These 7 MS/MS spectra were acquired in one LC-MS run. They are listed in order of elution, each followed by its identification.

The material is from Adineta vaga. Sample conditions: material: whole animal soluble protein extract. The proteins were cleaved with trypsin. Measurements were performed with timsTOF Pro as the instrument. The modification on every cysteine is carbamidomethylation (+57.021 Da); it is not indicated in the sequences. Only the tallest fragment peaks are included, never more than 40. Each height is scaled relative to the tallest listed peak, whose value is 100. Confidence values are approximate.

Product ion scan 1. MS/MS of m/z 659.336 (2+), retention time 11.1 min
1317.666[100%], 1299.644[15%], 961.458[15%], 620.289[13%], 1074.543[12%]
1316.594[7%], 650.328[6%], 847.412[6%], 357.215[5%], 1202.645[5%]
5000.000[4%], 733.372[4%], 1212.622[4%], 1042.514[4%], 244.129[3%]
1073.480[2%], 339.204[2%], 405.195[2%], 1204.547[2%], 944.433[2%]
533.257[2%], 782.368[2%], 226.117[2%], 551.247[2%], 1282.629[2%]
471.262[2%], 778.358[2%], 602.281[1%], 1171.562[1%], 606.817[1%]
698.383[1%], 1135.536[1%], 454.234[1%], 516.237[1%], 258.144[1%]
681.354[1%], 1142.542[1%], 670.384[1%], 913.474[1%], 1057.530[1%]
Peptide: EKVNNLSQEEK
Confidence: secure
Backbone bonds with an ion: 9 of 10
Assignments: b2 (258.144) | b3-H2O (339.204) | b3 (357.215) | y3 (405.195) | b4-NH3 (454.234) | b4 (471.262) | y4-NH3 (516.237) | y4 (533.257) | y5-H2O (602.281) | y5 (620.289) | precursor-H2O++ (650.328) | a6 (670.384) | b6-NH3 (681.354) | b6 (698.383) | y6 (733.372) | y7 (847.412) | b8 (913.474) | y8-NH3 (944.433) | y8 (961.458) | b9 (1042.514) | b10 (1171.562) | precursor (1317.666)

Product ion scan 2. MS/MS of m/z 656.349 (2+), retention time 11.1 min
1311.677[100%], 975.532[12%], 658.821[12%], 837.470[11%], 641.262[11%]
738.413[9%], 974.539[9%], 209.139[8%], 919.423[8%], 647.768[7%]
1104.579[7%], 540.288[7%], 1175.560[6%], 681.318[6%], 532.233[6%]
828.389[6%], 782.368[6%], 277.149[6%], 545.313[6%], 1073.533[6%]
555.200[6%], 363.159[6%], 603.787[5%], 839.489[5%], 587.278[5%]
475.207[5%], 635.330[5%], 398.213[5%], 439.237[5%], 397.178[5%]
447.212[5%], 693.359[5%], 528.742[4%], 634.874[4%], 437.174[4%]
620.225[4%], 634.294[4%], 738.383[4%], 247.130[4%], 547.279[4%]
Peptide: AHEHVTVVYTR
Confidence: probable
Backbone bonds with an ion: 4 of 10
Assignments: y3 (439.237) | a4 (447.212) | b4 (475.207) | y6 (738.413) | y7 (837.470) | y8 (974.539) | precursor (1311.677)

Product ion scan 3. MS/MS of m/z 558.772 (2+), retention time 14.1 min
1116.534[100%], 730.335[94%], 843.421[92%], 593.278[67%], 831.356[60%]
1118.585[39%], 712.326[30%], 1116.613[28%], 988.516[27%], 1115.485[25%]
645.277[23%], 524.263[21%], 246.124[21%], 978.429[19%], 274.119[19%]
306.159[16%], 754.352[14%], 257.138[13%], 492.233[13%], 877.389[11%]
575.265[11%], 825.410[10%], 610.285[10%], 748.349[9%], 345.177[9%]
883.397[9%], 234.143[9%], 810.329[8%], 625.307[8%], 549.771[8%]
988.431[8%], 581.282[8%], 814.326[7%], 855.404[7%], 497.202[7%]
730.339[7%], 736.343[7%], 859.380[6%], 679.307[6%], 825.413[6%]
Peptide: SWLHTEESK
Confidence: secure
Backbone bonds with an ion: 6 of 8
Assignments: y2 (234.143) | a2 (246.124) | b2 (274.119) | y3-H2O (345.177) | y4 (492.233) | HTEE internal (497.202) | b4 (524.263) | precursor-H2O++ (549.771) | y5-H2O (575.265) | y5 (593.278) | b5 (625.307) | y6-H2O (712.326) | y6 (730.335) | b6-H2O (736.343) | b6 (754.352) | y7-H2O (825.410) | y7 (843.421) | a7 (855.404) | b7 (883.397) | precursor (1116.534)

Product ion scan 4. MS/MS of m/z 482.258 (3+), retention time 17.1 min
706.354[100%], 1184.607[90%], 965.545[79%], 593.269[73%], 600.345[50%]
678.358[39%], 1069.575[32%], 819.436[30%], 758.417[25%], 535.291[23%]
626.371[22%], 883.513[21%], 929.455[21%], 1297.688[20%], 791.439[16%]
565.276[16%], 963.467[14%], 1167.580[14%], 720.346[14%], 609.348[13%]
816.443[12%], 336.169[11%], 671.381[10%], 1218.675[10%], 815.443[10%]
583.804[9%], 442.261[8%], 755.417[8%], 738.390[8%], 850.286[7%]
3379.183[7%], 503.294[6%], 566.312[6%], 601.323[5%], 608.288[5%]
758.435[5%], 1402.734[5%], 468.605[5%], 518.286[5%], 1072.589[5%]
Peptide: FIDADKEPTRPR
Confidence: secure
Backbone bonds with an ion: 6 of 11
Assignments: y7++ (442.261) | y9++ (535.291) | y10-H2O++ (583.804) | y5-NH3 (609.348) | y5 (626.371) | y6-NH3 (738.390) | y6 (755.417) | y7 (883.513) | y9 (1069.575) | y10-NH3 (1167.580) | y10 (1184.607) | y11 (1297.688)

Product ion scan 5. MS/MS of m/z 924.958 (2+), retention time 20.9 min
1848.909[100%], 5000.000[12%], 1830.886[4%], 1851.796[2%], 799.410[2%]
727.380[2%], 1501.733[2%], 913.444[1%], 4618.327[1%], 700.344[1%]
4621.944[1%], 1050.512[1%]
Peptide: YAINTHVHADHITGSGR
Confidence: probable
Backbone bonds with an ion: 5 of 16
Assignments: b6 (700.344) | y7 (727.380) | b7 (799.410) | y9 (913.444) | y10 (1050.512) | y14 (1501.733) | precursor (1848.909)

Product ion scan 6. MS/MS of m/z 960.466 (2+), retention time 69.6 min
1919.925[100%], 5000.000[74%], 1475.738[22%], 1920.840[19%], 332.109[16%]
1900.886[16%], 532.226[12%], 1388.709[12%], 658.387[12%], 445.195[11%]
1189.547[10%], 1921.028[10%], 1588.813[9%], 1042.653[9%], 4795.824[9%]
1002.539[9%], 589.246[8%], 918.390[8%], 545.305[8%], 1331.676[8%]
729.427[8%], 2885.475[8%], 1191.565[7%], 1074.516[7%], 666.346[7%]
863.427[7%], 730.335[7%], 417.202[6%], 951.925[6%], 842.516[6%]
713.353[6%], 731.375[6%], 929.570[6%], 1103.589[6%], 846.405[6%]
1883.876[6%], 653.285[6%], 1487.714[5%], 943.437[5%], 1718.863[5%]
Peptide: SDEISGPMTCLALNAVNK
Confidence: secure
Backbone bonds with an ion: 10 of 17
Assignments: b3 (332.109) | a4 (417.202) | b4 (445.195) | b5 (532.226) | y5 (545.305) | b6 (589.246) | y6 (658.387) | y12++ (666.346) | y7 (729.427) | y8 (842.516) | b9 (918.390) | y9 (1002.539) | y10 (1103.589) | y12 (1331.676) | y13 (1388.709) | y14 (1475.738) | y15 (1588.813) | precursor (1919.925)

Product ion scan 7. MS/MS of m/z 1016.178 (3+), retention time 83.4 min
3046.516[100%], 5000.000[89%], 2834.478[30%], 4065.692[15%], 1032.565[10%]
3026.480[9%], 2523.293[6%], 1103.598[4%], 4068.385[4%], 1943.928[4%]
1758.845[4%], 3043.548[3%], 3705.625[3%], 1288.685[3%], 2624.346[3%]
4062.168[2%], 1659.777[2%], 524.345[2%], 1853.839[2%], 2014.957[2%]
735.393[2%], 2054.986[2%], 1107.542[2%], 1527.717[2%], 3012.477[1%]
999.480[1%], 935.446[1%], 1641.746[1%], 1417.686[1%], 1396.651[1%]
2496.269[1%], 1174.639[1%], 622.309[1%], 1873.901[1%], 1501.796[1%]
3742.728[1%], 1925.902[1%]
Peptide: LNADHFYDLLNTQNVNAAPTVLFYHR
Confidence: probable
Backbone bonds with an ion: 10 of 25
Source protein: Uncharacterized protein (EDS130_LOCUS19429, A0A814N8R6)
Assignments: y4 (622.309) | y5 (735.393) | b18-NH3++ (999.480) | y8 (1032.565) | y9 (1103.598) | y10 (1174.639) | y11 (1288.685) | b12 (1417.686) | y13 (1501.796) | b13-H2O (1527.717) | b14 (1659.777) | b15 (1758.845) | b17-H2O (1925.902) | b17 (1943.928) | b18 (2014.957) | y21 (2496.269) | precursor (3046.516)